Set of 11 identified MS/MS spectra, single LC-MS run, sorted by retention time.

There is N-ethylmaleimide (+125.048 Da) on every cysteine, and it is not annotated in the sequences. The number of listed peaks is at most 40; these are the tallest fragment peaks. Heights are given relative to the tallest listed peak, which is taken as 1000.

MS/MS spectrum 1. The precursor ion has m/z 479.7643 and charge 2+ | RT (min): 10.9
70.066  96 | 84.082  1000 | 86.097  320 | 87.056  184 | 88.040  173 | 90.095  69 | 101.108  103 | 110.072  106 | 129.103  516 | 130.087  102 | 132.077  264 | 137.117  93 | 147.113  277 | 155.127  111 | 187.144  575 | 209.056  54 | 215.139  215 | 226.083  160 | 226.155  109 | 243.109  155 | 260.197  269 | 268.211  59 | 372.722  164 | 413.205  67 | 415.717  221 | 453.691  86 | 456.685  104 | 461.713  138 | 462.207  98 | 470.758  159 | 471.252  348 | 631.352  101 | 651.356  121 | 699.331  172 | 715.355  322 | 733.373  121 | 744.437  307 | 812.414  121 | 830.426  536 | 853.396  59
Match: KPTENELK
Confidence: 0.99
Competing matches: none found
Backbone bonds with an ion: 4 of 7; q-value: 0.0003; From protein: Peptide-N(4)-(N-acetyl-beta-glucosaminyl)asparagine amidase (Pngl, Q7KRR5); Precursor neutral mass: 957.514 Da; Residues whose order the peaks leave open: T3-E6
Peaks accounted for: 84.082 imm. K-NH3 | 830.426 y_7 | 129.103 y_1-H2O | 471.252 p-NH3^2+ | 86.097 imm. L/I | 147.113 y_1 | 260.197 y_2 | 415.717 y_7^2+ | 87.056 imm. N | 699.331 b_6 | 470.758 p-H2O^2+ | 733.373 y_6 | 812.414 b_7 | 226.155 b_2 | 101.108 a_1 | 130.087 y_1-NH3 | 70.066 imm. P

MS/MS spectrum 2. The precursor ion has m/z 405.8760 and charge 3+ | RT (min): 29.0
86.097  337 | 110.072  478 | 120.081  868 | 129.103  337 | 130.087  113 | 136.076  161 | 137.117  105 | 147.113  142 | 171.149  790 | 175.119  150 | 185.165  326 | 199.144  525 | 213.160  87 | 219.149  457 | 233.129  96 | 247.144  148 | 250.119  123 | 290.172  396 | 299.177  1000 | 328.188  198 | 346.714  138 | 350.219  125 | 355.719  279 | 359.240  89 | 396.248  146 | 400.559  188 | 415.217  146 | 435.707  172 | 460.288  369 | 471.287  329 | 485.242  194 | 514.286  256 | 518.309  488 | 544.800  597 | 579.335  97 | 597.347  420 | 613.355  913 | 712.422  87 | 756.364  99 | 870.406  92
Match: FVVNGSHDVNK
Confidence: 0.90
Competing matches: none found
Backbone bonds with an ion: 4 of 10; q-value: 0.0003; From protein: Eukaryotic translation initiation factor 5 (eIF5, Q9VXK6); Precursor neutral mass: 1214.606 Da; Residues whose order the peaks leave open: F1-V2, G5-N10
Peaks accounted for: 120.081 imm. F | 110.072 imm. H | 219.149 a_2 | 129.103 y_1-H2O | 485.242 y_9^2+ | 435.707 y_8^2+ | 247.144 b_2 | 147.113 y_1 | 130.087 y_1-NH3 | 756.364 y_7 | 870.406 y_8

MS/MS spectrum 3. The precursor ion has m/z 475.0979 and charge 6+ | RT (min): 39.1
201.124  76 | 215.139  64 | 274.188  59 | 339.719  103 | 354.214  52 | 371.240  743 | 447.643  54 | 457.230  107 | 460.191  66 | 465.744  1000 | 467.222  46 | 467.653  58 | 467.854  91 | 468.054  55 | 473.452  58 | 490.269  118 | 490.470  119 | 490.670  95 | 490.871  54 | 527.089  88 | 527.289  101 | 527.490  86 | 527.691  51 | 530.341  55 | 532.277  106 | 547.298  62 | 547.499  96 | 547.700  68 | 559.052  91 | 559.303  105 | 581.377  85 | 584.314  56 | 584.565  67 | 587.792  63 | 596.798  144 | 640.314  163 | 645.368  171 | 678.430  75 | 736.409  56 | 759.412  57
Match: LTHDLQEKEHQQAQKPQKPPLPVR
Confidence: 0.90
Competing matches: none found
Backbone bonds with an ion: 6 of 23; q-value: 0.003; From protein: Protein peanut (pnut, P40797); Precursor neutral mass: 2844.544 Da; Residues whose order the peaks leave open: L1-T2, H3-D4, L5-K18, P20-L21, V23-R24
Peaks accounted for: 371.240 y_3 | 339.719 y_6^2+ | 581.377 y_5 | 678.430 y_6 | 215.139 b_2 | 274.188 y_2 | 354.214 y_3-NH3 | 467.222 b_4

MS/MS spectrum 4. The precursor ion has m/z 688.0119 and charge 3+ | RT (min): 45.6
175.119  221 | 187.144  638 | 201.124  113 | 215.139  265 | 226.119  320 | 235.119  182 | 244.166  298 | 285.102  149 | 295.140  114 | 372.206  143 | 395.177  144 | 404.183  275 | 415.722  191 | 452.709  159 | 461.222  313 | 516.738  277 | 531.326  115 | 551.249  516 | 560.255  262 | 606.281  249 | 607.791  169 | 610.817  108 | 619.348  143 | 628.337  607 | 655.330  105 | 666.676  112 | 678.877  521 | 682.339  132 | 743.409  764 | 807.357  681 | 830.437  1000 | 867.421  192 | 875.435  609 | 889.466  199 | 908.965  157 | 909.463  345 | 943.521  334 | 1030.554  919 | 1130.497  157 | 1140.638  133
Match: HM[Oxidation]HAISNPQSISPDDLKR
Confidence: 0.99
Competing matches: none found
Backbone bonds with an ion: 10 of 17; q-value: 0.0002; From protein: Nuclear pore complex protein Nup58 (Nup58, Q9VDV3); Precursor neutral mass: 2061.014 Da; Residues whose order the peaks leave open: H1-M2, H3-I5, S6-N7, P13-D14, D15-K17
Peaks accounted for: 830.437 y_7 | 1030.554 y_9 | 743.409 y_6 | 807.357 b_7 | 628.337 y_11^2+ | 551.249 b_10-H2O^2+ | 943.521 y_8 | 226.119 PQ internal | 516.738 b_9^2+ | 404.183 b_7^2+ | 560.255 b_10^2+ | 606.281 b_5 | 175.119 y_1 | 889.466 y_16^2+ | 415.722 y_7^2+ | 607.791 b_11-H2O^2+ | 452.709 b_8^2+ | 285.102 b_2 | 395.177 b_7-H2O^2+ | 372.206 y_6^2+ | 682.339 p-NH3^3+ | 531.326 y_4 | 201.124 IS internal | 666.676 p-CH4SO^3+

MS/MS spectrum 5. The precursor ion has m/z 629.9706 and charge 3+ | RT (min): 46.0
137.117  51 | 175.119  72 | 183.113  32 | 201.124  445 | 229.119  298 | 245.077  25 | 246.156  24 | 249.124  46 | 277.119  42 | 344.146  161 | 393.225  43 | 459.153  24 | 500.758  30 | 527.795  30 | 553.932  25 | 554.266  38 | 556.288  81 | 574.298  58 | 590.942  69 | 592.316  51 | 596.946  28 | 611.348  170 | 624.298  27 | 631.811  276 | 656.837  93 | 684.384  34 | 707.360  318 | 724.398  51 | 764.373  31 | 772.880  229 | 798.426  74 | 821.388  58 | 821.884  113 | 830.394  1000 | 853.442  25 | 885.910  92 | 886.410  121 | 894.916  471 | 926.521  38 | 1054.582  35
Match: VEDMTEEQKNKYFAR
Confidence: 0.99
Competing matches: none found
Backbone bonds with an ion: 14 of 14; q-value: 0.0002; From protein: Stress-induced-phosphoprotein 1 (Stip1, Q9VPN5); Precursor neutral mass: 1886.890 Da; Residues whose order the peaks leave open: none
Peaks accounted for: 830.394 y_13^2+ | 894.916 y_14^2+ | 201.124 a_2 | 707.360 y_11^2+ | 229.119 b_2 | 772.880 y_12^2+ | 344.146 b_3 | 886.410 y_14-NH3^2+ | 821.884 y_13-H2O^2+ 13C | 656.837 y_10^2+ | 885.910 y_14-H2O^2+ | 556.288 y_4 | 798.426 y_6 | 175.119 y_1 | 821.388 y_13-H2O^2+ | 592.316 y_9^2+ | 393.225 y_3 | 554.266 y_13^3+ 13C | 926.521 y_7 | 1054.582 y_8 | 684.384 y_5 | 764.373 y_12-NH3^2+ | 527.795 y_8^2+ | 596.946 y_14^3+ | 624.298 p-NH3^3+ | 553.932 y_13^3+ | 245.077 ED internal | 246.156 y_2

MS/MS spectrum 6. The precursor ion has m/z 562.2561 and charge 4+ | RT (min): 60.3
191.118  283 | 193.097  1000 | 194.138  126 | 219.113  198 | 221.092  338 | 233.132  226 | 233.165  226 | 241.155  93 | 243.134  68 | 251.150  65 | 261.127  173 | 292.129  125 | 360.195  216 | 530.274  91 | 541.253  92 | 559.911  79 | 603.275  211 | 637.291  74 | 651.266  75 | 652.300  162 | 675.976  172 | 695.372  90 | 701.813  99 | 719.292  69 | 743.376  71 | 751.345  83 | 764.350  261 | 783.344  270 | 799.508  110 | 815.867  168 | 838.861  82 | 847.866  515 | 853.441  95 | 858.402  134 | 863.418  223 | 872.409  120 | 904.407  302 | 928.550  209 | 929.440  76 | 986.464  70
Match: GYAFIEYEHERDM[Oxidation]HAAYK
Confidence: 0.90
Competing matches: none found
Backbone bonds with an ion: 7 of 17; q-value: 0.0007; From protein: U1 small nuclear ribonucleoprotein 70 kDa (snRNP-U1-70K, P17133); Precursor neutral mass: 2244.995 Da; Residues whose order the peaks leave open: G1-Y2, H9-K18
Peaks accounted for: 193.097 a_2 | 847.866 y_13^2+ | 221.092 b_2 | 904.407 y_14^2+ | 191.118 AF-CO internal | 783.344 y_12^2+ | 603.275 y_14^3+ | 219.113 AF internal | 675.976 y_16^3+ | 815.867 y_13-CH4SO^2+ | 652.300 y_15^3+ | 292.129 b_3 | 872.409 y_14-CH4SO^2+ | 701.813 y_11^2+ | 751.345 y_12-CH4SO^2+ | 838.861 y_13-H2O^2+ | 637.291 y_10^2+ | 243.134 IE internal

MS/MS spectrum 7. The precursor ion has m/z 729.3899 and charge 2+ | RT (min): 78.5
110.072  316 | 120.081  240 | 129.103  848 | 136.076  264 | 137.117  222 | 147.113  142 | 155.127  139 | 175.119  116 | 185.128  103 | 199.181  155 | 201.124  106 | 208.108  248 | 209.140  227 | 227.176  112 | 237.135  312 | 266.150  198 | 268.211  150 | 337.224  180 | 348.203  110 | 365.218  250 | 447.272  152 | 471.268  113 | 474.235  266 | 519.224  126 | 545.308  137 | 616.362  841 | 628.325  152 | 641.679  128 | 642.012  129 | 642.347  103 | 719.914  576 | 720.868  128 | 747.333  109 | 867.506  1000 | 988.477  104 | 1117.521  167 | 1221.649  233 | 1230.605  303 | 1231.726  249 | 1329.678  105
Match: KVIEQLVESCGK
Confidence: 0.90
Competing matches: none found
Backbone bonds with an ion: 7 of 11; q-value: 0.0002; From protein: Probable ATP-dependent RNA helicase DDX56 (Ddx56, Q9VRI0); Precursor neutral mass: 1456.765 Da; Residues whose order the peaks leave open: Q5-L6, V7-E8, S9-G11
Peaks accounted for: 129.103 y_1-H2O | 1230.605 y_10 | 1117.521 y_9 | 147.113 y_1 | 720.868 p-NH3^2+ | 519.224 y_4 | 747.333 y_6 | 1329.678 y_11 | 988.477 y_8

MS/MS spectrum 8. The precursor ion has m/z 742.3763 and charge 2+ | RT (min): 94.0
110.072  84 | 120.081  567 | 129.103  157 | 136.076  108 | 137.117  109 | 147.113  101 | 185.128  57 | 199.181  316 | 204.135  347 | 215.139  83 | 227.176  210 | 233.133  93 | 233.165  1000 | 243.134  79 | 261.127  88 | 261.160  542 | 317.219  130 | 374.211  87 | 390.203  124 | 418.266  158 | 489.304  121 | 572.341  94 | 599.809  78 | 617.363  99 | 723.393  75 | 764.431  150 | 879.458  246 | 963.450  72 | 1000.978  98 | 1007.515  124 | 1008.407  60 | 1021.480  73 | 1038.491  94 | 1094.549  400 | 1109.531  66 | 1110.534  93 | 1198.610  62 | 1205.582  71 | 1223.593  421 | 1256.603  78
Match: FLESQDFQATIGK
Confidence: 0.99
Competing matches: none found
Backbone bonds with an ion: 11 of 12; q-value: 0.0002; From protein: Widerborst, isoform H (wdb, A0A6F7R657); Precursor neutral mass: 1482.738 Da; Residues whose order the peaks leave open: F1-L2
Peaks accounted for: 233.165 a_2 | 120.081 imm. F | 261.160 b_2 | 1223.593 y_11 | 1094.549 y_10 | 204.135 y_2 | 879.458 y_8 | 418.266 y_4 | 129.103 y_1-H2O | 764.431 y_7 | 317.219 y_3 | 1007.515 y_9 | 390.203 b_3 | 489.304 y_5 | 147.113 y_1 | 617.363 y_6 | 215.139 TI internal | 243.134 LE internal | 1205.582 y_11-H2O

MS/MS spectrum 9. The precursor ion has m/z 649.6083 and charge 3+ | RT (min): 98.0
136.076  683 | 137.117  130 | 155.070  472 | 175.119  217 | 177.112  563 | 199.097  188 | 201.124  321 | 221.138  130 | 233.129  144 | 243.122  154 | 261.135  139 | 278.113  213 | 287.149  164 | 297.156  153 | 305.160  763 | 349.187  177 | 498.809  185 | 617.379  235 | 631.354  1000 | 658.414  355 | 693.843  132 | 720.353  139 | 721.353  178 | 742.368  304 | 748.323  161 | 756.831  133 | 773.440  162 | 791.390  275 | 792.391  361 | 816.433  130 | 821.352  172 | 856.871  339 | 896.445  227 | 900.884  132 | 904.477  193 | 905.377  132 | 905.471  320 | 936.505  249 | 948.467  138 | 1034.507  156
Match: M[Oxidation]SAEQLDHWCSDLDR
Confidence: 0.90
Competing matches: none found
Backbone bonds with an ion: 4 of 14; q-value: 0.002; From protein: Actin-histidine N-methyltransferase (Setd3, Q9W3U1); Precursor neutral mass: 1945.803 Da; Residues whose order the peaks leave open: M1-S2, Q5-D14
Peaks accounted for: 856.871 y_13^2+ | 175.119 y_1 | 278.113 a_3 | 821.352 y_12^2+ | 748.323 y_11-NH3^2+ | 756.831 y_11^2+

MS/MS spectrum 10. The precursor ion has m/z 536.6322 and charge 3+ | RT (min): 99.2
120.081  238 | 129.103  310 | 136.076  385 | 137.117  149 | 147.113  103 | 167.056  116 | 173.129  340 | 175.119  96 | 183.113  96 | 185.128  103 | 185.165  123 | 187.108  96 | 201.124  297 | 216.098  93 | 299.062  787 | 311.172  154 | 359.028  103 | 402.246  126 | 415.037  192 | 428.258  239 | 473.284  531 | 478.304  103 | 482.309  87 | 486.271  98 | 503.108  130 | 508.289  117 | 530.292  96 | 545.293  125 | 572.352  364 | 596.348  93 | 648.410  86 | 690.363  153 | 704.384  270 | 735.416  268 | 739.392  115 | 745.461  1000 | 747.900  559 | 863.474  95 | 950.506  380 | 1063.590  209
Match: ISTDKLSQYVANLR
Confidence: 0.99
Competing matches: none found
Backbone bonds with an ion: 11 of 13; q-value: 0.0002; Precursor neutral mass: 1606.875 Da; Residues whose order the peaks leave open: T3-D4, N12-L13
Peaks accounted for: 747.900 y_13^2+ | 473.284 y_4 | 136.076 imm. Y | 950.506 y_8 | 572.352 y_5 | 173.129 a_2 | 201.124 b_2 | 704.384 y_12^2+ | 735.416 y_6 | 1063.590 y_9 | 402.246 y_3 | 545.293 b_5 | 739.392 y_13-NH3^2+ | 183.113 b_2-H2O | 175.119 y_1 | 863.474 y_7 | 216.098 SQ internal | 596.348 y_10^2+

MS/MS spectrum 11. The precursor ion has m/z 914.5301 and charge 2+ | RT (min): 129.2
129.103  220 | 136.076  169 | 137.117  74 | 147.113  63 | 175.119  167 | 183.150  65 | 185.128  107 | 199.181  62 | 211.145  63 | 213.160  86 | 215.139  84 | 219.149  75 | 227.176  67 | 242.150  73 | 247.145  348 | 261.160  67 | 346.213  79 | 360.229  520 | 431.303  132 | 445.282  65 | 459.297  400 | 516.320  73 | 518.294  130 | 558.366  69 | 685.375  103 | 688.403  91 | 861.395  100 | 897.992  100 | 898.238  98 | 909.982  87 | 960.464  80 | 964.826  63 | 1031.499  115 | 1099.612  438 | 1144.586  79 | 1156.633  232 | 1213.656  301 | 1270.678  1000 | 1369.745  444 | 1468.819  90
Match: VFIVVGGGPSGAVAVETIR
Confidence: 0.90
Competing matches: none found
Backbone bonds with an ion: 10 of 18; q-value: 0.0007; Precursor neutral mass: 1827.046 Da; Residues whose order the peaks leave open: V1-F2, P9-V13, A14-V15, E16-I18
Peaks accounted for: 1270.678 y_14 | 360.229 b_3 | 1369.745 y_15 | 1099.612 y_11 | 459.297 b_4 | 247.145 b_2 | 1213.656 y_13 | 1156.633 y_12 | 175.119 y_1 | 431.303 a_4 | 518.294 y_4 | 685.375 y_15^2+ | 688.403 y_6 | 1468.819 y_16 | 213.160 IV internal | 215.139 TI internal | 219.149 a_2 | 242.150 AVA internal | 558.366 b_5 | 261.160 FI internal

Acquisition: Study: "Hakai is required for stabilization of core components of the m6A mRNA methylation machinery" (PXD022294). Species sampled: Drosophila melanogaster. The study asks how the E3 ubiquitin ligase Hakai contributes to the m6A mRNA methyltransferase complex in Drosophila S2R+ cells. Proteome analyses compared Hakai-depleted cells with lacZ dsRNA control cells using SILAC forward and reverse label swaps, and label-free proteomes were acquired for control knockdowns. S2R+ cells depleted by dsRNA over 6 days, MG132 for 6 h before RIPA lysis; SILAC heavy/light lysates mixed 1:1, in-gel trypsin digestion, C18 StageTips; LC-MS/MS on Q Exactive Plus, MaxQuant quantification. Sample conditions: strain: S2R+; material: cells; silac mix: Hakai knockdown (heavy) vs lacZ control knockdown (light), forward. Digestion: trypsin. Acquisition: HCD on Q Exactive Plus.